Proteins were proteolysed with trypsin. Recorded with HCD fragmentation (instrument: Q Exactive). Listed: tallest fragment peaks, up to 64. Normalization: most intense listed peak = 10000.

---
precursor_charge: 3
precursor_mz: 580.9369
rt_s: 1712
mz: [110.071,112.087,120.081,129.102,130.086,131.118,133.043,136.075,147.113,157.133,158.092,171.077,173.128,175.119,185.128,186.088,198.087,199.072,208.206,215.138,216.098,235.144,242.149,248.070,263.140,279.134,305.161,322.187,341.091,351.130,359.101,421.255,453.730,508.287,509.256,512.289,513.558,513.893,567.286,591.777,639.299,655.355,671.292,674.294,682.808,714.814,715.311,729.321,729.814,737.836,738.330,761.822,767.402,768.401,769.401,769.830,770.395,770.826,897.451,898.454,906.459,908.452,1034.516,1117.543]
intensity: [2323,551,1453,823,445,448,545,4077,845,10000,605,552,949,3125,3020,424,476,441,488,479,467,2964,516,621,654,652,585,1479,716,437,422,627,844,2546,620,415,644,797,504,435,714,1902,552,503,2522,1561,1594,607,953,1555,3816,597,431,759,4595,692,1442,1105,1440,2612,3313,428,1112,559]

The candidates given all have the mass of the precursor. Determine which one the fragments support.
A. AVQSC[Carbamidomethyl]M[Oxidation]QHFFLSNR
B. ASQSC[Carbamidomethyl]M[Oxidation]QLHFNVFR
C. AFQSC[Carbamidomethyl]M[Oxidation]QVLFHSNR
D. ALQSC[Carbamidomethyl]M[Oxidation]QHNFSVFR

Candidate D: ALQSC[Carbamidomethyl]M[Oxidation]QHNFSVFR. Compare the matched b and y ions: 1 for A, 3 for B, 1 for C and 12 for D.

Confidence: 99%
Fragment matches: 175.119 y1, 322.187 y2, 421.255 y3, 508.287 y4, 655.355 y5, 769.401 y6, 906.459 y7, 453.730 y7++, 1034.516 y8, 671.292 y10++, 714.814 y11++, 185.128 b2, 158.092 y1-NH3, 305.161 y2-NH3, 639.299 y10-CH4SO++, 682.808 y11-CH4SO++, 769.830 y12-H2O++, 157.133 a2, 198.087 internal QS-H2O, 216.098 internal QS, 242.149 internal LQ, 248.070 internal SC[Carbamidomethyl], 110.071 immonium H, 112.087 immonium R-NH3, 120.081 immonium F, 133.043 immonium C(cam), 715.311 y11++ iso1